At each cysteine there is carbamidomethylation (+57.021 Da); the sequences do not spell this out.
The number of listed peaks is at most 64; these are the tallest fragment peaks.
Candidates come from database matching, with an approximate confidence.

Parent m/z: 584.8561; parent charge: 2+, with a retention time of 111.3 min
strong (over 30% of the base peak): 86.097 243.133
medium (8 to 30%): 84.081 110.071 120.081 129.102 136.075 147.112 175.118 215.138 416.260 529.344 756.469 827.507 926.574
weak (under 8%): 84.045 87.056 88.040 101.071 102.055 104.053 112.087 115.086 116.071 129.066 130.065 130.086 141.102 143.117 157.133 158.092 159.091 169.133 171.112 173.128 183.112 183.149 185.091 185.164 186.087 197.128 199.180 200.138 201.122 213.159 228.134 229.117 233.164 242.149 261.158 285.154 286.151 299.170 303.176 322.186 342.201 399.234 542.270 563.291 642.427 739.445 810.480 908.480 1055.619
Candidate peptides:
* IEVANLLLQR - 0.99
Monoisotopic mass: 1167.6976 Da; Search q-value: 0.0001; Protein: Ankyrin 3 (ANK3, A0A671XW42); Residues: 488-497; Species: Sparus aurata; Measured neutral mass: 1167.698 Da; Stretches of unproven order: none
Fragment assignments: 86.097 imm(L/I), 243.133 b2, 215.138 a2, 926.574 y8, 827.507 y7, 529.344 y4, 756.469 y6, 175.118 y1, 416.260 y3, 84.045 imm(E-H2O), 102.055 imm(E), 201.122 int EV-CO, 642.427 y5, 342.201 b3, 1055.619 y9, 101.071 imm(Q), 143.117 int VA-CO, 303.176 y2, 171.112 int VA, 87.056 imm(N), 285.154 int VAN, 228.134 int NL, 299.170 int ANL, 186.087 int AN, 229.117 int EV, 200.138 int NL-CO, 399.234 y3-NH3, 158.092 y1-NH3, 810.480 y7-NH3, 112.087 imm(R-NH3), 286.151 y2-NH3, 242.149 int LQ, 739.445 y6-NH3

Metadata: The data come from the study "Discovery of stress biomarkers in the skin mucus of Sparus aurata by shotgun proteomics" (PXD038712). Sampled organism(s): Sparus aurata. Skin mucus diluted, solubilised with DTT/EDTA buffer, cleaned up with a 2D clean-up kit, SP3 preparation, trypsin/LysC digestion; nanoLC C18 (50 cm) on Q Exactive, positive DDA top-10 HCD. The sample: material: skin mucus; treatment: hypoxia. The proteins had been digested by trypsin. Data were collected on Q Exactive.